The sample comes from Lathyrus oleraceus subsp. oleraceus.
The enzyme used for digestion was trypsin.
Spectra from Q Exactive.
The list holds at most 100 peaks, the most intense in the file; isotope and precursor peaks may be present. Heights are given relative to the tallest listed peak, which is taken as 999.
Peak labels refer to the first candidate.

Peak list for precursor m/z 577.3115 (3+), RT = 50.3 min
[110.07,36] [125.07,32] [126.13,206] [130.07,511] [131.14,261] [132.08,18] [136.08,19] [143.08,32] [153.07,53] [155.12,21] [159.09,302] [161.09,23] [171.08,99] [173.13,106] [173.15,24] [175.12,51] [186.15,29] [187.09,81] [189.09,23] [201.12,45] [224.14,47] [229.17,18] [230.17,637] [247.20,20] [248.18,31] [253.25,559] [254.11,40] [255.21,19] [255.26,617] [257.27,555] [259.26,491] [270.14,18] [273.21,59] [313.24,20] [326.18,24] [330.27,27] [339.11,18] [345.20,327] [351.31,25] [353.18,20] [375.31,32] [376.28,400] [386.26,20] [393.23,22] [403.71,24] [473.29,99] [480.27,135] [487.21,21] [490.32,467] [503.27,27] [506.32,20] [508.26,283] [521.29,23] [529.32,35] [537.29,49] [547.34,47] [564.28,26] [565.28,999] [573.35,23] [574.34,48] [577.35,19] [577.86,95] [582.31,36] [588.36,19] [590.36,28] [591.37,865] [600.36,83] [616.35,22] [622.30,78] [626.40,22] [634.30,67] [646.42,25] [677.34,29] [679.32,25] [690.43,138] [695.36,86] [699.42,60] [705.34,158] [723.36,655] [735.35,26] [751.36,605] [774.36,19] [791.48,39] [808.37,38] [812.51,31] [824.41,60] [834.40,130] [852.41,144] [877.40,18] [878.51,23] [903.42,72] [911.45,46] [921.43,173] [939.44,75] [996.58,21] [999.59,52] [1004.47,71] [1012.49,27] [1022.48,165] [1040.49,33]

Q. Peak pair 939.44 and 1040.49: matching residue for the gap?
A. Spacing 101.05 -> threonine (T), residue mass 101.05.

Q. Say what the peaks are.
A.
376.28 y1 +K(tmt)
490.32 y2 +N
591.37 y3 +T
690.43 y4 +V
791.48 y5 +T
878.51 y6 +S
345.20 b1 +(tmt)-D
508.26 b2 +Y
565.28 b3 +G
751.36 b4 +W
852.41 b5 +T
939.44 b6 +S
1040.49 b7 +T
473.29 y2-NH3
573.35 y3-H2O
574.34 y3-NH3
834.40 b5-H2O
921.43 b6-H2O
1022.48 b7-H2O
480.27 a2
537.29 a3
723.36 a4
824.41 a5
911.45 a6
1012.49 a7
161.09 int. TS-CO
171.08 int. TS-H2O
173.13 int. TV-CO
189.09 int. TS
201.12 int. TV
136.08 Imm-Y
159.09 Imm-W
230.17 intact tag
126.13 reporter ion
131.14 reporter ion

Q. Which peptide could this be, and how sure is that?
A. (tmt)-DYGWTSTVTNK(tmt)
Chance of being right: 0.99
Next best: none close

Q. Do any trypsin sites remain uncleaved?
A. None.